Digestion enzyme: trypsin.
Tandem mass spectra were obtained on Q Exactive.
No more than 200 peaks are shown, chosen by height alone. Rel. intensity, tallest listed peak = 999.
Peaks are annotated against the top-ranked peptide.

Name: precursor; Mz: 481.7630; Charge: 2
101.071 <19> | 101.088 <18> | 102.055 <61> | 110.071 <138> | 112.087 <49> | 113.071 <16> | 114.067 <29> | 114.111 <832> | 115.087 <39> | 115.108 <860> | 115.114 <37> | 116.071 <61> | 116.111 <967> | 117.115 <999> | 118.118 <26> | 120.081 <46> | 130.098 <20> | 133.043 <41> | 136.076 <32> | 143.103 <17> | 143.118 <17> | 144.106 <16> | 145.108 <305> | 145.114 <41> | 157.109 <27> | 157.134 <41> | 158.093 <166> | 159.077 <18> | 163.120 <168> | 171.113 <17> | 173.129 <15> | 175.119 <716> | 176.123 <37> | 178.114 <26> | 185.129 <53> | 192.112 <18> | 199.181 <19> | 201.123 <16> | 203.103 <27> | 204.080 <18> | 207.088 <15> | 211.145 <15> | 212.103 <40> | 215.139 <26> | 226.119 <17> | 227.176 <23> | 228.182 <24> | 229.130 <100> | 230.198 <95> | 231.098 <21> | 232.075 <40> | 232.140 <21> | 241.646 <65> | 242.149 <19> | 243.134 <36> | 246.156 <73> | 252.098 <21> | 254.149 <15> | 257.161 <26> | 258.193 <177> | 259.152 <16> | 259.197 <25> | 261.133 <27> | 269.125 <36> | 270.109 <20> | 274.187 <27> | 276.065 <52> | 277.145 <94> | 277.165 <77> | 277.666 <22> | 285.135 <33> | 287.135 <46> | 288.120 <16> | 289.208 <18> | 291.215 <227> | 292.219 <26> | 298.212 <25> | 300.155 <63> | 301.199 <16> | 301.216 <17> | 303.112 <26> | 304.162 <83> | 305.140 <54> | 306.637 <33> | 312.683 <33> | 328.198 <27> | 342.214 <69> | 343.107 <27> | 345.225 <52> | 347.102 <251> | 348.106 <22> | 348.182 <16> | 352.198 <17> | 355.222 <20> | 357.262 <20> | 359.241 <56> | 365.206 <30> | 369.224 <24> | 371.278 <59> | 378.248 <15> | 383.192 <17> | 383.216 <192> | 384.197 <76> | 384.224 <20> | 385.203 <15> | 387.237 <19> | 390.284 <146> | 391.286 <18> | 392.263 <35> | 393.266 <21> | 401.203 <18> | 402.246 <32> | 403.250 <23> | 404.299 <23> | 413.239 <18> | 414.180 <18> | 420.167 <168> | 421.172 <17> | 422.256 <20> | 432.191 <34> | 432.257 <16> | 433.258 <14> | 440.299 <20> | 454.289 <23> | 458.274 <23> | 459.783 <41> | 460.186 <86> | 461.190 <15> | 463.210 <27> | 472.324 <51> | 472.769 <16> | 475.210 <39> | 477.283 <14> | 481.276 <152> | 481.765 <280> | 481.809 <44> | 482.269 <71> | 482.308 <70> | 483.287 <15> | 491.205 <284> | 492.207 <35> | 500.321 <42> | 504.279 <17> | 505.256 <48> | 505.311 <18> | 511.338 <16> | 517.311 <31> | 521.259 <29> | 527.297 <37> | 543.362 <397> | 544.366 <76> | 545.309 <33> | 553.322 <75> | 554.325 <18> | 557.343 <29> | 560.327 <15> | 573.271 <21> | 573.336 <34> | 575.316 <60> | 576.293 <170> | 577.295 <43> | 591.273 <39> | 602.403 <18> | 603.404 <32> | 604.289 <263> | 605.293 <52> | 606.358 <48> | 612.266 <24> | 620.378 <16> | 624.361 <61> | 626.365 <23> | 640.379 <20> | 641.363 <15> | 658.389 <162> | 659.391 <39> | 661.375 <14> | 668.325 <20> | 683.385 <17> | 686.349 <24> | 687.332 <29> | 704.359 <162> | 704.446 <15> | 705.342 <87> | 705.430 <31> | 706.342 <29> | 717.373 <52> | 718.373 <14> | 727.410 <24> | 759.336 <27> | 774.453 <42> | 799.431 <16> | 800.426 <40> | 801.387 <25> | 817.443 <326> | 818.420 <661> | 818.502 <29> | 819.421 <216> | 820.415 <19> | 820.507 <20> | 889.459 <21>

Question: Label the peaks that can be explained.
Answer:
  175.119 y1 +R
  246.156 y2 +A
  359.241 y3 +L
  472.324 y4 +L
  543.362 y5 +A
  658.389 y6 +D
  305.140 b1 +(+144.10)-C(+57.02)
  420.167 b2 +D
  491.205 b3 +A
  604.289 b4 +L
  717.373 b5 +L
  157.109 y1-H2O
  158.093 y1-NH3
  229.130 y2-NH3
  342.214 y3-NH3
  640.379 y6-H2O
  641.363 y6-NH3
  277.145 a1
  463.210 a3
  576.293 a4
  481.765 precursor 2+
  298.212 ALL internal
  300.155 DAL internal
  413.239 DALL internal
  112.087 imm. R-NH3
  133.043 imm. C(cam)
  145.108 intact tag
  114.111 reporter ion
  115.108 reporter ion
  115.114 reporter ion
  116.111 reporter ion
  117.115 reporter ion
  118.118 reporter ion 13C
  176.123 y1 13C
  421.172 b2 13C
  482.269 precursor 2+ 13C
  492.207 b3 13C
  544.366 y5 13C
  577.295 a4 13C
  605.293 b4 13C
  659.391 y6 13C
  718.373 b5 13C

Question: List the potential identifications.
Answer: (+144.10)-C(+57.02)DALLAR (confidence 99%)

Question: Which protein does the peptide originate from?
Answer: Coiled-coil domain-containing protein 136 (Ccdc136, Q3TVA9), residues 534 to 540.